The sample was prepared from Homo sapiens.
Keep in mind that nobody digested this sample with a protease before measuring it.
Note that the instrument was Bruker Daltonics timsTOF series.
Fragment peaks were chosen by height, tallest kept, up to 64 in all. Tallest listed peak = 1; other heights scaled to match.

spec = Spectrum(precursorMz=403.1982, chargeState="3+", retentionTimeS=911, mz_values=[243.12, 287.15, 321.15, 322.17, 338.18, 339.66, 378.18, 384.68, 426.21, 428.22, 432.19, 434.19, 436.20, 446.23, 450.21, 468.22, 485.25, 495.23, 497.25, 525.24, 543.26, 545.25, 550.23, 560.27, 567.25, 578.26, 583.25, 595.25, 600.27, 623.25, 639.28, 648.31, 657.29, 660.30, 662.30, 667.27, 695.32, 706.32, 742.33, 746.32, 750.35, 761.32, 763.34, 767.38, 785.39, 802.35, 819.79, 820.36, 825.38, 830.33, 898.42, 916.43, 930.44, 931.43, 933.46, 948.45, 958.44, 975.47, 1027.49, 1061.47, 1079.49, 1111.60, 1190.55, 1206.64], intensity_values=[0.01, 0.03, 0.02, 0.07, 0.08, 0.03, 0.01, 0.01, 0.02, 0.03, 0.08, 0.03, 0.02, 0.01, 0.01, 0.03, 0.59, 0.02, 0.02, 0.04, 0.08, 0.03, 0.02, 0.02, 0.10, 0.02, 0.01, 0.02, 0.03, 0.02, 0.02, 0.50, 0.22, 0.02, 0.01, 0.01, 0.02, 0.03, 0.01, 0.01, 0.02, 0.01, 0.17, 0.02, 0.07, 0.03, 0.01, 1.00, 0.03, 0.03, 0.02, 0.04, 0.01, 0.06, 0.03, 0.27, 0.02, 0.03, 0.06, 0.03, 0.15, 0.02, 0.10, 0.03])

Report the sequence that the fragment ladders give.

At charge 3+, a precursor m/z of 403.1982 gives a neutral mass of 1206.573 Da.

y fragments, read from the C-terminus, starting with one water and one proton (19.018):
y2 338.18: +319.16 = a gap that fits R + Y (order open)
y3 485.25: +147.07 = F
y4 648.31: +163.06 = Y
y5 763.34: +115.03 = D
y6 820.36: +57.02 = G
y7 948.45: +128.09 = K
y8 1079.49: +131.04 = M
Remainder from the last y ion to MH+: 128.09 = K

So far the sequence reads KMKGDYF(319.16 Da), with masses in place of the unread parts.

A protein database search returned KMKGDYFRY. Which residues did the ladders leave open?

- RY: calculated 319.164, observed 319.16
Whole peptide: calculated 1206.586 Da, measured 1206.573.

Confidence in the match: 0.99
Annotation: 820.36 is y6, 485.25 is y3, 648.31 is y4, 948.45 is y7, 763.34 is y5, 1079.49 is y8, 432.19 is int. MKGD, 543.26 is b5-17, 338.18 is y2, 931.43 is y7-17, 468.22 is y3-17, 802.35 is y6-18, 1061.47 is y8-18, 706.32 is b6-17, 428.22 is b4-17, 560.27 is b5, 321.15 is y2-17, 930.44 is y7-18, 243.12 is b2-17, 746.32 is y5-17